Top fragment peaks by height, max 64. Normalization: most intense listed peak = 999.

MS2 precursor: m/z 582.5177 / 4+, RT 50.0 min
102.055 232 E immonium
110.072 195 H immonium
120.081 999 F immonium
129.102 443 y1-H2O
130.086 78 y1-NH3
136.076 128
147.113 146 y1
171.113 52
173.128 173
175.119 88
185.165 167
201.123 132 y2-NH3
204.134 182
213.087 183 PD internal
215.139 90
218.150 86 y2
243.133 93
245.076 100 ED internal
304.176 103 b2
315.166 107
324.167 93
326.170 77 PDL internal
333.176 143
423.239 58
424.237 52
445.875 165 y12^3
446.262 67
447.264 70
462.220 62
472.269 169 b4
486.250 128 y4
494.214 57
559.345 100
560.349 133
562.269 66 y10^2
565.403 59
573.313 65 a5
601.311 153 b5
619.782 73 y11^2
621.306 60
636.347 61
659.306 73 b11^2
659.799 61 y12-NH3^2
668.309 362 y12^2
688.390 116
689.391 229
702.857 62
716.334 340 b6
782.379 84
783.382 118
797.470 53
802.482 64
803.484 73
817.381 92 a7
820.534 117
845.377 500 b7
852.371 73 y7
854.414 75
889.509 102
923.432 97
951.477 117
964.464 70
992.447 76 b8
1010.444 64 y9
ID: RFPAEDEFPDLSAHNN[Deamidated]HMAK (confidence 0.65) or RFPAEDEFPDLSAHN[Deamidated]NHMAK (confidence 0.35)
Localization is not certain.
Protein: Creatine kinase B-type (CKB, P12277); Protein positions: 13-32; Species: Homo sapiens; Observed mass: 2326.042 Da

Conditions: Sampled organism(s): Homo sapiens. Fragmented using HCD.